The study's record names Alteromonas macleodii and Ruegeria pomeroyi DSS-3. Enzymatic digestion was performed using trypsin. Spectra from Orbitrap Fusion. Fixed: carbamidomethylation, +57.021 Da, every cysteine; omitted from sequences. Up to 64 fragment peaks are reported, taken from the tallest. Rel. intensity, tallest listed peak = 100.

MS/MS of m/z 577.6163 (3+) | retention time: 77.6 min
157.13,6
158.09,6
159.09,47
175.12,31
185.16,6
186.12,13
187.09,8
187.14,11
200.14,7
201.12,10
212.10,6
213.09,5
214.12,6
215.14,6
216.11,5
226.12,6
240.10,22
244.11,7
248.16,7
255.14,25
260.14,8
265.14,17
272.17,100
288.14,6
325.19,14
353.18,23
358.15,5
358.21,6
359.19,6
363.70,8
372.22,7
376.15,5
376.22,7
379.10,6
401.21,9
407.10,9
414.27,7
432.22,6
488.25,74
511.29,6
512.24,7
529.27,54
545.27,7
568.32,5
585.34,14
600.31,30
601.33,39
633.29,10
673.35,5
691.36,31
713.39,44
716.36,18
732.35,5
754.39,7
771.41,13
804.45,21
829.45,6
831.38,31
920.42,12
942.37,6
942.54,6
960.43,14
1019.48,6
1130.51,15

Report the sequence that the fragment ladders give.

A precursor at m/z 577.6163 with charge 3+ means a neutral mass of 1729.827 Da.

y ladder as read from the C-terminus, with water plus a proton (19.018) as the base:
y1 175.12: +156.10 = R
y2 272.17: +97.05 = P
y3 401.21: +129.04 = E
y4 488.25: +87.04 = S
y5 601.33: +113.08 = L/I
y6 716.36: +115.03 = D
y7 831.38: +115.02 = D
y8 960.43: +129.05 = E
The gap from the last y ion to the whole peptide (MH+) is 770.40, which corresponds to an open gap

b series, N-terminal residue first, counted from a proton (1.007):
b2 200.14: +199.13 = a gap that fits A + K (order open)
b4 414.27: +214.13 = a gap that fits L/I + T (order open)
b6 585.34: +171.07 = a gap that fits G + N (order open)
b7 771.41: +186.07 = W
b? 1130.51: +359.10 = an open gap

Putting the steps together: <199.13><214.13><171.07>WEDDLSEPR. This is not a full sequence. Leu and Ile weigh the same, so both are written L.

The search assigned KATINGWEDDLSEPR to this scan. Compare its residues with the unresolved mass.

- KA: calculated 199.132, observed 199.13
- TI: calculated 214.132, observed 214.13
- NG: calculated 171.064, observed 171.07
Calculated mass 1729.827 Da; observed 1729.827 Da.

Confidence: confident, 99%
Explained peaks:
| m/z | ion |
|---|---|
| 158.09 | y1-NH3 |
| 159.09 | immonium W |
| 175.12 | y1 |
| 187.14 | int. TI-CO |
| 200.14 | b2 |
| 201.12 | int. LS |
| 215.14 | int. TI |
| 216.11 | int. GW-CO |
| 244.11 | int. GW |
| 255.14 | y2-NH3 |
| 272.17 | y2 |
| 358.15 | int. NGW |
| 401.21 | y3 |
| 414.27 | b4 |
| 488.25 | y4 |
| 511.29 | b5-NH3 |
| 585.34 | b6 |
| 601.33 | y5 |
| 716.36 | y6 |
| 754.39 | b7-NH3 |
| 771.41 | b7 |
| 831.38 | y7 |
| 960.43 | y8 |
| 1130.51 | b10 |
Probable co-eluting peptide: TWKEPDYVLAPQER [z=3] - b2 288.14, y3 432.22, y4 529.27, b4 545.27, y5 600.31, y6 713.39, b7 920.42, b8 1019.48